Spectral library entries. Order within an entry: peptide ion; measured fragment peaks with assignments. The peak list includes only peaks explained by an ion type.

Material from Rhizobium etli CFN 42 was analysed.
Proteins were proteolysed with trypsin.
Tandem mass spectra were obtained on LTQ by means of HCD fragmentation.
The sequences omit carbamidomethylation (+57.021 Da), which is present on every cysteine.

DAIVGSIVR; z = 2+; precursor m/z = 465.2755
158.093	14	y1-17
159.077	152	a2
175.120	105	y1
183.114	23	int. SI-18
185.166	95	int. IV-28
187.072	209	b2
201.124	309	int. SI
213.161	43	int. IV
257.162	35	y2-17
272.162	36	a3
274.188	16	y2
300.157	264	b3
357.215	25	int. IVGS
387.273	15	y3
474.305	67	y4
513.315	22	y5-18
514.304	11	y5-17
531.327	850	y5
612.383	16	y6-18
613.369	21	y6-17
630.395	999	y6
743.479	141	y7
Match confidence: almost certain, 99%